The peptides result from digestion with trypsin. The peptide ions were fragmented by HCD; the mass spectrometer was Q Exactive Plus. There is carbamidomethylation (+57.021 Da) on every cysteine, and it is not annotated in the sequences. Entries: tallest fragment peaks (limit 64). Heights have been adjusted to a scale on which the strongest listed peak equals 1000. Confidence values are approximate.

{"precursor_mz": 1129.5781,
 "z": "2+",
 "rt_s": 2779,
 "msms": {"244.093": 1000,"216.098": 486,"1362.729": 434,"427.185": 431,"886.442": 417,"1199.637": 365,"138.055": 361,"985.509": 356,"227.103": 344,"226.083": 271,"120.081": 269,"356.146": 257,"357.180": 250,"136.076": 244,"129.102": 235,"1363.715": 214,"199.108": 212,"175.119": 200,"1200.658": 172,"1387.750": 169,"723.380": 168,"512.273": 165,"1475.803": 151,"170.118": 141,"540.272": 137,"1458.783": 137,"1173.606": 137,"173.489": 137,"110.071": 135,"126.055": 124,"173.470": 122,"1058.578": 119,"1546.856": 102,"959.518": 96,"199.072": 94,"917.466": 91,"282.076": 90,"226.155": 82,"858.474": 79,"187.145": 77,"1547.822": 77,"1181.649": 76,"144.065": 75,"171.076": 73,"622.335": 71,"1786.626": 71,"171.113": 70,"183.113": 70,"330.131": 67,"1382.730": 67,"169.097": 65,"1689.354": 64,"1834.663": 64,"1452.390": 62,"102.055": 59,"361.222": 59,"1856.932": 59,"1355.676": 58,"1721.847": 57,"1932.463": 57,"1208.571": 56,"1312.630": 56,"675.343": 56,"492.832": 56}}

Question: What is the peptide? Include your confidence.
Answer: NEIPEEALYK(hib)VYTFNSVR
Match confidence: 90%

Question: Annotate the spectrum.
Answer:
175.12 y1
361.22 y3
622.34 y5
723.38 y6
886.44 y7
985.51 y8
1199.64 y9
1362.73 y10
1475.80 y11
1546.86 y12
244.09 b2
357.18 b3
1181.65 y9-H2O
1458.78 y11-NH3
226.08 b2-H2O
1355.68 b11-NH3
216.10 a2
199.11 int(PE-CO)
227.10 int(PE)
330.13 int(EEA)
356.15 int(PEE)
427.19 int(PEEA)
540.27 int(PEEAL)
102.06 immonium E
120.08 immonium F
136.08 immonium Y